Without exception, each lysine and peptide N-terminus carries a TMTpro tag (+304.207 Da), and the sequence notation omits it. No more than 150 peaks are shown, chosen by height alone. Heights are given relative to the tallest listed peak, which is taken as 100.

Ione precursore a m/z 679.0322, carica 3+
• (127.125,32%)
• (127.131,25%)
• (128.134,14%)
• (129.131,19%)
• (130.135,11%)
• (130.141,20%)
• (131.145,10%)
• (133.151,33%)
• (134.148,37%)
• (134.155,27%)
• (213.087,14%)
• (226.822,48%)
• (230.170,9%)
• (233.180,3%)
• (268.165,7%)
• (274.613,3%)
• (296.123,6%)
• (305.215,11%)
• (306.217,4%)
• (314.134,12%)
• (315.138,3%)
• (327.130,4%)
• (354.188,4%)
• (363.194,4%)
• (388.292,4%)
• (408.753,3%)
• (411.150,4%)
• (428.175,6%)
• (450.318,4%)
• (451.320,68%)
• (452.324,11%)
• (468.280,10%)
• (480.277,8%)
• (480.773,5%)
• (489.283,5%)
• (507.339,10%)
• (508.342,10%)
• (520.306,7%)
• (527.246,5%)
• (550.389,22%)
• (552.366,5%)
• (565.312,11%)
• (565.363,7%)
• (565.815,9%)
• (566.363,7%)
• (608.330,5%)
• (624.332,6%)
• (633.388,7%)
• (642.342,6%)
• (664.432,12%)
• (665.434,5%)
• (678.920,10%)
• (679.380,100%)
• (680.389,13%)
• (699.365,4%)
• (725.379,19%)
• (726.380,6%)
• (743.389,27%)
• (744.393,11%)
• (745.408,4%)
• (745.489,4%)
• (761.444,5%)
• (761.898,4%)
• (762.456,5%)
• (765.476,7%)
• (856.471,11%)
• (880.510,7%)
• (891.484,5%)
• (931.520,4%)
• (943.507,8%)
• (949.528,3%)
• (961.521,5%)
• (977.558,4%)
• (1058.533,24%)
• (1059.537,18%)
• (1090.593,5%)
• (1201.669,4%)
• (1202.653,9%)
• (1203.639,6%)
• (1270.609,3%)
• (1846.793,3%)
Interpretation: YSSTISDPDTNVK
Match probability: 99%
Modified residues: only the fixed ones; Monoisotopic mass: 2034.0766 Da; Precursor error: -0.9 ppm; Explained intensity: 61%; Backbone bonds with an ion: 11 of 12; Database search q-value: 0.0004; Residues the ladder does not order: none
Peak identities: 127.13 (reporter ion) | 127.13 (reporter ion) | 128.13 (reporter ion) | 129.13 (reporter ion) | 130.14 (reporter ion) | 130.14 (reporter ion) | 131.15 (reporter ion) | 133.15 (reporter ion) | 134.15 (reporter ion) | 134.16 (reporter ion) | 213.09 (internal-DP) | 296.12 (internal-PDT-18) | 305.22 (whole tag) | 306.22 (whole tag isotope) | 314.13 (internal-PDT) | 315.14 (internal-PDT isotope) | 428.18 (internal-PDTN) | 451.32 (y1) | 452.32 (y1 isotope) | 468.28 (b1) | 480.28 (y6-18^2+) | 489.28 (y6^2+) | 527.25 (internal-PDTNV) | 550.39 (y2) | 624.33 (b3-18) | 642.34 (b3) | 664.43 (y3) | 665.43 (y3 isotope) | 725.38 (b4-18) | 726.38 (b4-18 isotope) | 743.39 (b4) | 744.39 (b4 isotope) | 765.48 (y4) | 856.47 (b5) | 880.51 (y5) | 943.51 (b6) | 977.56 (y6) | 1058.53 (b7) | 1059.54 (b7 isotope) | 1270.61 (b9)

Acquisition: Proteolysis was carried out with trypsin. These spectra were measured on Orbitrap Fusion Lumos.